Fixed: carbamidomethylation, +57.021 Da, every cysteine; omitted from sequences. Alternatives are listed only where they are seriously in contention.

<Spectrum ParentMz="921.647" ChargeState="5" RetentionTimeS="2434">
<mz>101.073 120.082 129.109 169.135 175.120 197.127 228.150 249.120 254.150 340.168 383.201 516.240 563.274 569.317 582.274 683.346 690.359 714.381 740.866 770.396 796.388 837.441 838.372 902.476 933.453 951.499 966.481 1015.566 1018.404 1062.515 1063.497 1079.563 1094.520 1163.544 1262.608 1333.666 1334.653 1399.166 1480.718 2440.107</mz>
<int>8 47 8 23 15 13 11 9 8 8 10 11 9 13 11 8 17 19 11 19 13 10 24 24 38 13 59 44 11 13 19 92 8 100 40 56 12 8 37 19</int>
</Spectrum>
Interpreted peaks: 101.073 immonium Q; 120.082 immonium F; 169.135 int PV-CO; 175.120 y(1); 197.127 int PV; 254.150 int PVG; 569.317 y(4); 582.274 y(9)++; 683.346 y(5); 690.359 b(6); 740.866 y(12)++; 770.396 y(6); 796.388 b(14)-NH3++; 837.441 b(7); 902.476 b(8)-CH4SO; 933.453 y(7); 966.481 b(8); 1015.566 b(9)-CH4SO; 1062.515 y(8); 1079.563 b(9); 1163.544 y(9); 1262.608 y(10); 1333.666 y(11); 1480.718 y(12); 2440.107 y(21)
Call: KPIGM[Oxidation]FFELPVGEFTVNNKGCEDTGLVQFAVTEYSNHEKR
Estimated confidence: 0.90
Intensity explained: 80%; Bonds covered: 15 of 39; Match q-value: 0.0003; Taxon: Cucumis melo

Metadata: Species: Cucumis melo var. momordica. The study characterises the proteome of extracellular vesicles isolated from melon phloem sap and asks how it changes in response to aphid infestation. Vesicle samples from aphid-infested and non-infested plants were analysed; each run holds two pooled samples, with two runs per condition. The sample: material: phloem sap extracellular vesicles. Protein cleavage by trypsin. Instrument = TripleTOF 5600.